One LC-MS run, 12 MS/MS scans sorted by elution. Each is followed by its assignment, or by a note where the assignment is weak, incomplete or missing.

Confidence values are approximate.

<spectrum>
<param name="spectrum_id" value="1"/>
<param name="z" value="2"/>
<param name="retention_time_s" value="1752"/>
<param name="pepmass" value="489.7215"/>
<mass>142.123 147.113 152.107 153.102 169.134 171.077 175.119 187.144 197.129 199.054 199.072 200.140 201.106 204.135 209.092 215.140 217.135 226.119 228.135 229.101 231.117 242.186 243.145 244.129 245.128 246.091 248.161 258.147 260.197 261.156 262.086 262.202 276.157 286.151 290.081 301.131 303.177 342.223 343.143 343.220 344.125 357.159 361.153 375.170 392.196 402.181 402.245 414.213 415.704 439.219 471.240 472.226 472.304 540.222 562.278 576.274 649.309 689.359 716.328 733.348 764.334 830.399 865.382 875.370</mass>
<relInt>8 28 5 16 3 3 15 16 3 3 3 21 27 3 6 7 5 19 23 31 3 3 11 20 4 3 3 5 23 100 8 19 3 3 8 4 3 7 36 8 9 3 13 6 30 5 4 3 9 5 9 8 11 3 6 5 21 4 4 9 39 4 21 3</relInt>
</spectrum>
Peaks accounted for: 147.11 is y1, 258.15 is y2-H2O, 262.09 is a2, 276.16 is y2, 290.08 is b2, 343.14 is b5-H2O²⁺, 375.17 is a3, 439.22 is y3, 540.22 is b4, 576.27 is y4, 689.36 is y5
Potential peptides:
#1 C(+57.02)ELHYEK	good, 90%
Precursor mass error: +0.8 ppm | Backbone bonds with an ion: 5 of 6 | Source protein: Haptoglobin (Hp, P06866) | Protein positions: 250-256

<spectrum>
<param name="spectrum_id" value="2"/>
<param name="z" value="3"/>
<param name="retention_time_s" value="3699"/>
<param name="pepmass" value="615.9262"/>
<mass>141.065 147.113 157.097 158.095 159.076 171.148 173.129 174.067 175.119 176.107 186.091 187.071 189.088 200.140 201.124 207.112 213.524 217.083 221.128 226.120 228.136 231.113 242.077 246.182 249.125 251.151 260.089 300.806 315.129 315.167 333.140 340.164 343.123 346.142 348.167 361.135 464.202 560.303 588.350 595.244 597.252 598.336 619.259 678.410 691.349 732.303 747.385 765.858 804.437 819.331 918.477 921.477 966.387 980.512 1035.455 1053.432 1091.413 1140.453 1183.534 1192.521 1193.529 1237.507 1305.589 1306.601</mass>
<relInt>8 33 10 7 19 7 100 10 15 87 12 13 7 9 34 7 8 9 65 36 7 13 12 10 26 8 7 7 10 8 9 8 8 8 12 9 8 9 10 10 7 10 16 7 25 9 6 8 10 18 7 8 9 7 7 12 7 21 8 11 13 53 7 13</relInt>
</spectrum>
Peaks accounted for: 147.11 is y1, 221.13 is a2, 231.11 is b2-H2O, 242.08 is internal DSG-H2O, 249.13 is b2, 260.09 is internal DSG, 346.14 is b3-H2O, 361.14 is internal TDSG, 464.20 is y4, 595.24 is y5, 619.26 is y11²⁺, 732.30 is y6, 819.33 is y7, 966.39 is y8, 1053.43 is y9, 1140.45 is y10, 1237.51 is y11
Potential peptides:
#1 FTDSGTPSSFSHMDSDK	firm, 99%
Precursor mass error: +2.4 ppm | Backbone bonds with an ion: 10 of 16 | Source protein: Torsin-1A-interacting protein 2 (Tor1aip2, Q6P752) | Protein positions: 534-550

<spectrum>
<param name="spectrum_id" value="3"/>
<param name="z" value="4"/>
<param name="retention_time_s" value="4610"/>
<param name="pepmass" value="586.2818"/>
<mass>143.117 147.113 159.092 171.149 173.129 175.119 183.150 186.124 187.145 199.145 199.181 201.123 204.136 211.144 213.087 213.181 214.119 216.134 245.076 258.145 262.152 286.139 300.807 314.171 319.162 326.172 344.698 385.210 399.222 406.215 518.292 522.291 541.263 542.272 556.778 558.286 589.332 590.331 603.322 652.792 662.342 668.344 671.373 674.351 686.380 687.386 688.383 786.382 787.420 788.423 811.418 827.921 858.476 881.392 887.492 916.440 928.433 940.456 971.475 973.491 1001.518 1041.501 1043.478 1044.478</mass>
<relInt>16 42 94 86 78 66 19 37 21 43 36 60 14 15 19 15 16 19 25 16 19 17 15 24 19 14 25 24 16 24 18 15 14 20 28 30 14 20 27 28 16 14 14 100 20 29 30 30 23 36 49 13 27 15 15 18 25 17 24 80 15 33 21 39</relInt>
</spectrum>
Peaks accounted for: 159.09 is imm(W), 175.12 is y1, 216.13 is b2, 262.15 is y2, 406.22 is y7²⁺, 541.26 is b5-NH3, 556.78 is y10²⁺, 558.29 is b5, 603.32 is y5, 671.37 is b6, 674.35 is y6, 811.42 is y7, 940.46 is y8, 1041.50 is y9, 1044.48 is b9
Potential peptides:
#1 SKLDNLDEEWATEHANQVSR	firm, 99%
Precursor mass error: +2.0 ppm | Backbone bonds with an ion: 12 of 19 | Source protein: Protein odr-4 homolog (Odr4, A0A8I6AVP7) | Protein positions: 62-81

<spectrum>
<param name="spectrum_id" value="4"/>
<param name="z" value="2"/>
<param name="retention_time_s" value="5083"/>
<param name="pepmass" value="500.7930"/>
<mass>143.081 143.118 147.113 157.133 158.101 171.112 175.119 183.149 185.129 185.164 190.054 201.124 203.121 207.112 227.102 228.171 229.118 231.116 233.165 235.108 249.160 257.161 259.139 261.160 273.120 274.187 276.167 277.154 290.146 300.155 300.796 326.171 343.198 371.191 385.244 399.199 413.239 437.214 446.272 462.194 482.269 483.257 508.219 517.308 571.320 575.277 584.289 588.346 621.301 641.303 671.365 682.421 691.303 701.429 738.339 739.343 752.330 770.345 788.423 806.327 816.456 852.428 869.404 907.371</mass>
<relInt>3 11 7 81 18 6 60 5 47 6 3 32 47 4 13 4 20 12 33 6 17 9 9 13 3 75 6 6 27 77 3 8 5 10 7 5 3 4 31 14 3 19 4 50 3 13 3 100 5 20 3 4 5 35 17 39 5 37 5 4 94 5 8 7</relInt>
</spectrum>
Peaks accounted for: 143.08 is internal AA, 143.12 is internal GI-CO, 157.13 is a2, 171.11 is internal GI, 175.12 is y1, 185.13 is b2, 201.12 is internal LD-CO, 229.12 is internal LD, 259.14 is y2-NH3, 276.17 is y2, 300.16 is b3, 343.20 is internal AGIT, 371.19 is internal DIAA, 385.24 is a4, 413.24 is b4, 446.27 is y4, 517.31 is y5, 571.32 is y6-NH3, 588.35 is y6, 701.43 is y7, 816.46 is y8
Potential peptides:
#1 ALDIAAGITR	firm, 99%
Precursor mass error: +0.2 ppm | Backbone bonds with an ion: 7 of 9 | Source protein: Receptor expression-enhancing protein 6 (Reep6, Q5XI60) | Protein positions: 162-171

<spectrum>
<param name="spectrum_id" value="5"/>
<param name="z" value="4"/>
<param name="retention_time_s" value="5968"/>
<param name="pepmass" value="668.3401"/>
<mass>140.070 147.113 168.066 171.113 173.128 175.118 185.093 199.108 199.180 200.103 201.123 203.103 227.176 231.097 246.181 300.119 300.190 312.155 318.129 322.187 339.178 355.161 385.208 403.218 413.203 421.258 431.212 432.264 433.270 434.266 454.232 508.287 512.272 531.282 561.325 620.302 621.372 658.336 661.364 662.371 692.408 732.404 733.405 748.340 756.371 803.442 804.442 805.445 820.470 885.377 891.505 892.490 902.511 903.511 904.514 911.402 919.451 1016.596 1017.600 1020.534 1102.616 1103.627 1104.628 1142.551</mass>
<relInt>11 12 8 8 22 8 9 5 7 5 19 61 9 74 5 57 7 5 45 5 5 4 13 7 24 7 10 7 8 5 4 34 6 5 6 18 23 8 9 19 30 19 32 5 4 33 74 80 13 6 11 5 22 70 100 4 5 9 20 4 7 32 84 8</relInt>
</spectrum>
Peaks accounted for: 171.11 is a2, 175.12 is y1, 199.11 is b2, 322.19 is y2, 421.26 is y3, 508.29 is y4, 621.37 is y5, 692.41 is y6, 803.44 is y7-NH3, 820.47 is y7, 891.51 is y8
Potential peptides:
#1 TPQDAEKDPSKPEQVEAQALSVFR	good, 90%
Precursor mass error: +0.6 ppm | Backbone bonds with an ion: 9 of 23
Probably co-isolated: TESIVAATQWVK (2+, m/z 666.86): 147.11 is y1, 231.10 is b2, 246.18 is y2, 318.13 is b3, 431.21 is b4, 661.36 is y5, 732.40 is y6, 902.51 is y8

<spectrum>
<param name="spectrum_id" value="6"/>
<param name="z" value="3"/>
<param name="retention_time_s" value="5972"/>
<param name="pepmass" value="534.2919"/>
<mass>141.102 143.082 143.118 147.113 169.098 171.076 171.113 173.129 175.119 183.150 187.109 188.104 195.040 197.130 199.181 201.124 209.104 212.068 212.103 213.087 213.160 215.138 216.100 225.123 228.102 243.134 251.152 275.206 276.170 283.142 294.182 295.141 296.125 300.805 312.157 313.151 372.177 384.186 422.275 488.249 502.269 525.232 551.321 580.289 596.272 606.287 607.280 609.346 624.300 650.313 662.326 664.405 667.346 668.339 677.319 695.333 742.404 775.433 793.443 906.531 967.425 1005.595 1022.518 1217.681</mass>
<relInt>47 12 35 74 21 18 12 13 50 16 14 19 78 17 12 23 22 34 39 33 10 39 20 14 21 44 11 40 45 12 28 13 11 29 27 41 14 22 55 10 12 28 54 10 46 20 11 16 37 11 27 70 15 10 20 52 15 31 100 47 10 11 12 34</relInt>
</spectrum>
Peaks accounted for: 141.10 is a2, 147.11 is y1, 169.10 is b2, 188.10 is internal NT-CO, 212.10 is internal PN, 213.09 is internal PD, 213.16 is internal VL, 215.14 is internal LE-CO, 216.10 is internal NT, 225.12 is internal LE-H2O, 243.13 is internal LE, 275.21 is y2, 276.17 is internal FK, 283.14 is b3, 295.14 is internal PNT-H2O, 312.16 is internal PDV, 313.15 is internal PNT, 372.18 is internal EIE, 384.19 is b4, 422.28 is y3, 525.23 is internal PNTPD, 551.32 is y4, 596.27 is b6, 609.35 is y10²⁺, 624.30 is internal PNTPDV, 664.41 is y5, 667.35 is a7, 677.32 is b7-H2O, 695.33 is b7, 775.43 is y6-H2O, 793.44 is y6, 906.53 is y7, 1005.60 is y8, 1217.68 is y10
Potential peptides:
#1 APNTPDVLEIEFKK	firm, 99%
Precursor mass error: +1.9 ppm | Backbone bonds with an ion: 11 of 13 | Source protein: Argininosuccinate synthase (Ass1, P09034) | Protein positions: 216-229

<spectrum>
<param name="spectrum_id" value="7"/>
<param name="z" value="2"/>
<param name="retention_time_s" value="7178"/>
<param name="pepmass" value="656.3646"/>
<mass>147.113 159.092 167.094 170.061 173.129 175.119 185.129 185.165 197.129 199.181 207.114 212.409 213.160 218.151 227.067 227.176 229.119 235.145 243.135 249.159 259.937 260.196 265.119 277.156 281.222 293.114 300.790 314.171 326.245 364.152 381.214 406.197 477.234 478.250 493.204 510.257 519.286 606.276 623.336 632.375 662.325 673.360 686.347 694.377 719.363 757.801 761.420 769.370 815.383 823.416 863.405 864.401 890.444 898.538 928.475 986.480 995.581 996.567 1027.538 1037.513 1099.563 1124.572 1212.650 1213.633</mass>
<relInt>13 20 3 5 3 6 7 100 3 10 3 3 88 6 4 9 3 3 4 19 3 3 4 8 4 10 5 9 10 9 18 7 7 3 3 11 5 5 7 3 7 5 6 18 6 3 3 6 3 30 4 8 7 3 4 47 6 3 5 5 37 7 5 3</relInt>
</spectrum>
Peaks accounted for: 147.11 is y1, 185.13 is internal AL, 185.17 is a2, 199.18 is internal LL-CO, 213.16 is b2, 218.15 is y2, 227.18 is internal LL, 243.14 is internal LE, 249.16 is internal LY-CO, 265.12 is internal YE-CO, 277.16 is internal LY, 293.11 is internal YE, 314.17 is internal EAL, 326.25 is b3, 364.15 is internal YEA, 381.21 is y3, 406.20 is internal LYE, 477.23 is internal LYEA, 510.26 is y4, 623.34 is y5, 694.38 is y6, 823.42 is y7, 986.48 is y8, 1099.56 is y9, 1212.65 is y10
Potential peptides:
#1 VLLYEALEYAK	firm, 99%
Precursor mass error: +1.9 ppm | Backbone bonds with an ion: 10 of 10 | Source protein: Regulator of microtubule dynamics protein 1 (Rmdn1, Q4G069) | Protein positions: 141-151

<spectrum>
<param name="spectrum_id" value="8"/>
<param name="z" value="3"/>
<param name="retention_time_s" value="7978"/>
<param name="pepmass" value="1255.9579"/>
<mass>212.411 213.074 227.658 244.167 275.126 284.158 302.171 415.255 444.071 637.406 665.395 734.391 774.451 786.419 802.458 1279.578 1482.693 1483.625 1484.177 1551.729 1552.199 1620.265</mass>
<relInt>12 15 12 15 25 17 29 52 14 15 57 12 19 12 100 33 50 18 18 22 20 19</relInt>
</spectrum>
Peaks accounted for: 275.13 is internal HH, 284.16 is b3-H2O, 302.17 is b3, 415.26 is b4, 637.41 is a6, 665.40 is b6, 802.46 is b7, 1279.58 is y12, 1482.69 is y26²⁺
Potential peptides:
#1 STLLIHHPQYAWLQDLGLREDNEGVFNGSWGGR	tentative, 60%
#2 something unlisted	tentative, 40%

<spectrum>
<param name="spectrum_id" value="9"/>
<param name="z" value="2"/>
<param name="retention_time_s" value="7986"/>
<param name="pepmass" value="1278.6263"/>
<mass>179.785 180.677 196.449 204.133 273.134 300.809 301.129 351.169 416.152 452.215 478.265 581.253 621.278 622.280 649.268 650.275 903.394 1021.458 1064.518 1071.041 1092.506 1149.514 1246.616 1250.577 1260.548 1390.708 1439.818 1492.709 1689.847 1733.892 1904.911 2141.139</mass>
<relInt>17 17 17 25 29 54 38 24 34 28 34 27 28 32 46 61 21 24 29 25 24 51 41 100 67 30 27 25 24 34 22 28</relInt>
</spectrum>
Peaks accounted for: 204.13 is y2, 273.13 is a2, 301.13 is b2, 351.17 is y3, 416.15 is b3, 452.22 is y4, 581.25 is y5, 1064.52 is y10, 1071.04 is y19²⁺, 1246.62 is parent-CH4SO²⁺, 1390.71 is y13, 1439.82 is y14-CH4SO, 1492.71 is b12, 1733.89 is y16, 1904.91 is b16
Potential peptides:
#1 NWDPFYTEILGRPTTLAETM(+15.99)GK	good, 90%
Precursor mass error: +0.6 ppm | Backbone bonds with an ion: 10 of 21

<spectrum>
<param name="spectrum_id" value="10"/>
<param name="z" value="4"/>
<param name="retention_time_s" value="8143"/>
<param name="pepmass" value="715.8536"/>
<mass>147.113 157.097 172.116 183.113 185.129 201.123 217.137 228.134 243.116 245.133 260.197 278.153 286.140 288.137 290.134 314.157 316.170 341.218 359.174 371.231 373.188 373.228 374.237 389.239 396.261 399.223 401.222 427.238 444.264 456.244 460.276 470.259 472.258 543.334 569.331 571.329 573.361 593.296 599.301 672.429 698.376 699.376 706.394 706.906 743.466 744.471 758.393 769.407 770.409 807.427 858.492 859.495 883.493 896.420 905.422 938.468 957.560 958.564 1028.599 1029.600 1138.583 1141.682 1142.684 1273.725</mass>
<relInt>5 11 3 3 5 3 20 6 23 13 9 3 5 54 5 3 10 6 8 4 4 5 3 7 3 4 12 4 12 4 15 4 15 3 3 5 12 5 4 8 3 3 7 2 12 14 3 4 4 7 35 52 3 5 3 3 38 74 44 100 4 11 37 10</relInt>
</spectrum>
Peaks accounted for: 147.11 is y1, 201.12 is a2, 278.15 is y2, 593.30 is y5, 807.43 is y7, 896.42 is b15-H2O²⁺, 905.42 is b15²⁺, 938.47 is y8, 1138.58 is y10
Potential peptides:
#1 LDDQDHPLEIFHYVSLMTLDTVMK	good, 90%
Precursor mass error: +1.0 ppm | Backbone bonds with an ion: 7 of 23

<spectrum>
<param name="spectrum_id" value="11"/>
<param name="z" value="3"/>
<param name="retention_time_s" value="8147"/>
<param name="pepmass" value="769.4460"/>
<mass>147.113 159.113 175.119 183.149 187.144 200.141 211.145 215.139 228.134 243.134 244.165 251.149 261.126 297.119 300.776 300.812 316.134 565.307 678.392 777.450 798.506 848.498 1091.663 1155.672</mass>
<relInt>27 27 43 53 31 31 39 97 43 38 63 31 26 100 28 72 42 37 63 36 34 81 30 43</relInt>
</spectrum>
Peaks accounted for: 147.11 is y1, 215.14 is a2, 243.13 is b2, 244.17 is y2, 798.51 is y7, 1155.67 is y10
Potential peptides:
#1 ELTLM(+15.99)ALHIIPLM(+15.99)LLTINPK	good, 90%
Precursor mass error: +0.4 ppm | Backbone bonds with an ion: 5 of 19

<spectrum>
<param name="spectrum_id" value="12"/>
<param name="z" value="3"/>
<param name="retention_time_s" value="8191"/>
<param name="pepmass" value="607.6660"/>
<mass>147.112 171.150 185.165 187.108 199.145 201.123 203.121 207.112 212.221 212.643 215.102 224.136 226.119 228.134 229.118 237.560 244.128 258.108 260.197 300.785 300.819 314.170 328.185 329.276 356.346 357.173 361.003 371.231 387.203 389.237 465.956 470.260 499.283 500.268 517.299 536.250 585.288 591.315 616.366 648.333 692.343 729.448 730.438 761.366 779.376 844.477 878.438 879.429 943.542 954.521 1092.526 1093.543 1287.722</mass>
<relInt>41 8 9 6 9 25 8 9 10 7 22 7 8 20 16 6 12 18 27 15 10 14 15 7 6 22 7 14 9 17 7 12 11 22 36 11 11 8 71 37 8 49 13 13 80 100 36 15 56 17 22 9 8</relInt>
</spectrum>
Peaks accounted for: 147.11 is y1, 171.15 is internal VV-CO, 187.11 is internal VD-CO, 199.15 is internal VV, 201.12 is internal DI-CO, 215.10 is internal VD, 226.12 is b2-H2O, 228.13 is internal VQ, 229.12 is internal DI, 244.13 is b2, 258.11 is internal QE, 260.20 is y2, 314.17 is internal VVD, 328.19 is internal VDI, 357.17 is internal VQE, 371.23 is y3-H2O, 387.20 is internal GMVV, 389.24 is y3, 470.26 is internal IVQE, 499.28 is y4-H2O, 500.27 is y4-NH3, 517.30 is y4, 591.32 is b5, 616.37 is y5, 648.33 is b6, 729.45 is y6, 761.37 is b7-H2O, 779.38 is b7, 844.48 is y7, 878.44 is b8, 943.54 is y8, 1092.53 is b10
Potential peptides:
#1 DKSFLGMVVDIVQELK	firm, 99%
Precursor mass error: +0.4 ppm | Backbone bonds with an ion: 12 of 15 | Source protein: Pyridoxal kinase (Pdxk, O35331) | Protein positions: 87-102

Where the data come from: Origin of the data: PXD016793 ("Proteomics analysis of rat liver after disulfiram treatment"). Species: Rattus norvegicus. The sample: strain: Sprague-Dawley; material: liver; treatment: disulfiram; dose: 100 mg/kg body weight; medium: standard diet; time: 12 weeks. Cleavage enzyme: trypsin. MS/MS on Q Exactive, fragmentation by HCD.